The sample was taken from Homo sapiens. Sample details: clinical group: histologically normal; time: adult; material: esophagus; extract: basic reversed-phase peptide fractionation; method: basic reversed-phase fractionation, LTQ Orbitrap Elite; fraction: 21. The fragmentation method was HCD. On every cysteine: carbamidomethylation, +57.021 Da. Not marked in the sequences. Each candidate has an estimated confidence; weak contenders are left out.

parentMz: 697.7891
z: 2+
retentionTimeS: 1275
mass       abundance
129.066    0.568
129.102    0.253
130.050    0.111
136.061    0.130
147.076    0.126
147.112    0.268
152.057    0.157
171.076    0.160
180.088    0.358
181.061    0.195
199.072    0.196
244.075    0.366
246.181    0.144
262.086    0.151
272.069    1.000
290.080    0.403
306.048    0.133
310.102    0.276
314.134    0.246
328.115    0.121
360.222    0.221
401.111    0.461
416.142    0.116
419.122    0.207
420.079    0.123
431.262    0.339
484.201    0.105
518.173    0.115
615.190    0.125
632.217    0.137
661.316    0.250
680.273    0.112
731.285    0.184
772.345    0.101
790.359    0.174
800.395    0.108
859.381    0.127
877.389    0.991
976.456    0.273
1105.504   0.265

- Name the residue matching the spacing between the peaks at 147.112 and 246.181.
  Between the peaks lies a gap of 99.069, matching valine (V), for which the residue mass is 99.068.

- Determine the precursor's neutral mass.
  1393.564 Da = 2 × (m/z − 1.00728).

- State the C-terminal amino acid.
  Lysine, i.e. K.

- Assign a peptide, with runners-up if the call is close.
  1. ECEVSEDDANVK - 0.99

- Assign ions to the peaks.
  129.102: y1-H2O
147.112: y1
246.181: y2
262.086: a2
272.069: b2-H2O
290.080: b2
360.222: y3
401.111: b3-H2O
416.142: int(DDAN)
419.122: b3
431.262: y4
661.316: y6
772.345: y7-H2O
790.359: y7
859.381: y8-H2O
877.389: y8
976.456: y9
1105.504: y10

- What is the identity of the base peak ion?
  The peak at m/z 272.069 comes from b2-H2O, that is, the first 2 residues (EC), charge 1+ after loss of water.

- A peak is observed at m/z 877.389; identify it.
  That's y8 at m/z 877.389, in other words the last 8 residues (SEDDANVK), charge 1+.